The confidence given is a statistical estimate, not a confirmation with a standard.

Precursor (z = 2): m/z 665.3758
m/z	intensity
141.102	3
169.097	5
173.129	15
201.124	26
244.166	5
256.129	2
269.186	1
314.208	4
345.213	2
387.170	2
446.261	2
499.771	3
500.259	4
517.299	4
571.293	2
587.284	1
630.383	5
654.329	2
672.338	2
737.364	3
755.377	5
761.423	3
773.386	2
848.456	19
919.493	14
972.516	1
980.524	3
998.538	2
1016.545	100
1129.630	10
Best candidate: SLLPASMLATTPK - 0.99
Molecular formula: C59H104N14O18S; Theoretical neutral mass: 1328.7374 Da; Precursor error: -0.2 ppm; Cleavages seen: 10 of 12; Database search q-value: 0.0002; Source protein: Pulmonary surfactant-associated protein B (LOC113497828, A0A7E5VYH6); Taxon: Trichoplusia ni; Order not fixed by the main ion series: S1-L2, P12-K13
Assignments: int. PA-CO at 141.102; int. PA at 169.097; a2 at 173.129; b2 at 201.124; y2 at 244.166; int. PAS at 256.129; b3 at 314.208; y3 at 345.213; int. PASM at 387.170; y4 at 446.261; y10-H2O++ at 499.771; y10-NH3++ at 500.259; y5 at 517.299; int. PASMLA at 571.293; y6 at 630.383; y7 at 761.423; y8 at 848.456; y9 at 919.493; y10-H2O at 998.538; y10 at 1016.545; y11 at 1129.630

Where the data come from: Organisms in this study: Spodoptera frugiperda and Trichoplusia ni. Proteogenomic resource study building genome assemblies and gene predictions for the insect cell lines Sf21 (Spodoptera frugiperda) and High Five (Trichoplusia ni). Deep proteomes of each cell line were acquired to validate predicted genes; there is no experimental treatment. Sample details: strain: High Five; material: cells; extract: tryptic peptides, high pH reversed-phase prefractionated; method: MaxQuant Andromeda peak list, HCD FTMS. The digest was prepared with trypsin. Peaks come from MaxQuant's processed lists, in which most multiply charged fragments are given as 1+.